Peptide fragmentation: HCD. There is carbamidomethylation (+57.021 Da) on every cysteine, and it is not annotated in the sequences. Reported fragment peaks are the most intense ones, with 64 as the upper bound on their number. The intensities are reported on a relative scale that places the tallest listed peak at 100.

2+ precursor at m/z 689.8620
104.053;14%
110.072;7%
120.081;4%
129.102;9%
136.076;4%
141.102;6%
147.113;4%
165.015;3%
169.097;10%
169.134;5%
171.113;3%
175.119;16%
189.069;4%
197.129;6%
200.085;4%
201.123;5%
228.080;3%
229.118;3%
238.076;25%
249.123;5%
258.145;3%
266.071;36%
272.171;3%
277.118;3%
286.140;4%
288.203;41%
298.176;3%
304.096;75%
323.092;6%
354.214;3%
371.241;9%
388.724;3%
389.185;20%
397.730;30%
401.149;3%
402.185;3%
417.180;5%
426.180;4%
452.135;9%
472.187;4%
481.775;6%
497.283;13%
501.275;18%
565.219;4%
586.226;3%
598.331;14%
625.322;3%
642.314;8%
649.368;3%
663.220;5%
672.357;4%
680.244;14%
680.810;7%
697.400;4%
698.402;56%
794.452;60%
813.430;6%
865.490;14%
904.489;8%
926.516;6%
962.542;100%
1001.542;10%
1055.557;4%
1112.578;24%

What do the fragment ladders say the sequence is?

Precursor m/z = 689.8620, charge = 2+, neutral mass = 1377.709 Da.

For the y series, read from the C-terminus and start from water plus a proton (19.018):
y1 175.119: +156.101 = R
y2 272.171: +97.052 = P
y4 497.283: +225.112 = possibly P + Q
y5 598.331: +101.048 = T
y6 697.400: +99.069 = V
y7 794.452: +97.052 = P
y8 865.490: +71.038 = A
y9 962.542: +97.052 = P
The last y ion falls 416.17 short of MH+, which corresponds to an open gap

b fragments, read from the N-terminus, starting with one proton (1.007):
b2 189.069: +188.062 = possibly G + M, or S + T
b3 304.096: +115.027 = D
b4 417.180: +113.084 = L/I

Combined: <188.062>DLPAPVT<225.112>PR. These steps give only the mass of each gap. I and L are not distinguished.

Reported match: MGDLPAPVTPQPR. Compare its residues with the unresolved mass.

188.062 = MG (calculated 188.062)
225.112 = PQ (calculated 225.111)
Peptide mass: 1377.707 Da (calculated).

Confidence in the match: 0.99
Interpreted peaks: 104.053: M immonium; 141.102: internal PA-CO; 169.097: internal PA; 169.134: internal PV-CO; 175.119: y1; 189.069: b2; 197.129: internal PV; 201.123: internal VT; 229.118: internal DL; 272.171: y2; 286.140: internal GDL; 298.176: internal PVT; 304.096: b3; 388.724: y7-H2O++; 389.185: a4; 397.730: y7++; 417.180: b4; 481.775: y9++; 497.283: y4; 598.331: y5; 697.400: y6; 794.452: y7; 865.490: y8; 962.542: y9